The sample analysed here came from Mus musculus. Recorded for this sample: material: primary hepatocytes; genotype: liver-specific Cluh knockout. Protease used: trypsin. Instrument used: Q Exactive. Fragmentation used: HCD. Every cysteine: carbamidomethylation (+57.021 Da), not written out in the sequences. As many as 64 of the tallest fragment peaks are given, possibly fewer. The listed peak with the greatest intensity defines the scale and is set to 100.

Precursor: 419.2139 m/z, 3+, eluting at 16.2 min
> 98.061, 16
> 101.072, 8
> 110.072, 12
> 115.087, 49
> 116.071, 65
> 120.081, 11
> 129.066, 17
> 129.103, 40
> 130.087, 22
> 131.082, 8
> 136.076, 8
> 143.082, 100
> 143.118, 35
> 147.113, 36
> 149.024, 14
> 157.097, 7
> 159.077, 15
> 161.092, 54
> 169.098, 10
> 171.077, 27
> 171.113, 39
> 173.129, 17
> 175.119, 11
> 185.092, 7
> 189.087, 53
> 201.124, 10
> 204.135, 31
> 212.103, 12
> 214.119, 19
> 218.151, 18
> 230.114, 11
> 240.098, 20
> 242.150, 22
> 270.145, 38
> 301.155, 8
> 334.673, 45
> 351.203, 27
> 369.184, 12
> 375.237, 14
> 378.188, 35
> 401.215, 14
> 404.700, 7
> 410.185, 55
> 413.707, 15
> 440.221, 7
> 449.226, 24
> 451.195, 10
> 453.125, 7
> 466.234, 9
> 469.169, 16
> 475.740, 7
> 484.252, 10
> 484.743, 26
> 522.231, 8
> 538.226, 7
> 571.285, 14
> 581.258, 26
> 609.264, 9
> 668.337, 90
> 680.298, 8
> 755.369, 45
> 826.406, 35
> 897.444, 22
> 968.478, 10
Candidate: STVAAASPSHEAK (confidence 0.99)
Formula: C52H86N16O20
Theoretical neutral mass: 1254.6204 Da
Bond coverage: 10 of 12
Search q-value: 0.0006
Precursor neutral mass: 1254.620 Da
Ions assigned:
> 98.061, 16 n/a
> 101.072, 8 n/a
> 110.072, 12 imm H
> 115.087, 49 internal AA-CO
> 116.071, 65 n/a
> 120.081, 11 n/a
> 129.066, 17 n/a
> 129.103, 40 y1-H2O
> 130.087, 22 y1-NH3
> 131.082, 8 internal AS-CO
> 136.076, 8 n/a
> 143.082, 100 internal AA
> 143.118, 35 internal VA-CO
> 147.113, 36 y1
> 149.024, 14 n/a
> 157.097, 7 internal SP-CO
> 159.077, 15 internal AS
> 161.092, 54 a2
> 169.098, 10 n/a
> 171.077, 27 b2-H2O
> 171.113, 39 internal VA
> 173.129, 17 n/a
> 175.119, 11 n/a
> 185.092, 7 internal SP
> 189.087, 53 b2
> 201.124, 10 y2-NH3
> 204.135, 31 n/a
> 212.103, 12 internal AAS-H2O
> 214.119, 19 internal AAA
> 218.151, 18 y2
> 230.114, 11 internal AAS
> 240.098, 20 n/a
> 242.150, 22 internal VAA
> 270.145, 38 b3-H2O
> 301.155, 8 n/a
> 334.673, 45 y6++
> 351.203, 27 n/a
> 369.184, 12 y7-H2O++
> 375.237, 14 n/a
> 378.188, 35 y7++
> 401.215, 14 n/a
> 404.700, 7 y8-H2O++
> 410.185, 55 n/a
> 413.707, 15 y8++
> 440.221, 7 y9-H2O++
> 449.226, 24 y9++
> 451.195, 10 internal PSHE
> 453.125, 7 n/a
> 466.234, 9 n/a
> 469.169, 16 n/a
> 475.740, 7 y10-H2O++
> 484.252, 10 y4
> 484.743, 26 y10++
> 522.231, 8 internal PSHEA
> 538.226, 7 n/a
> 571.285, 14 y5
> 581.258, 26 n/a
> 609.264, 9 n/a
> 668.337, 90 y6
> 680.298, 8 n/a
> 755.369, 45 y7
> 826.406, 35 y8
> 897.444, 22 y9
> 968.478, 10 y10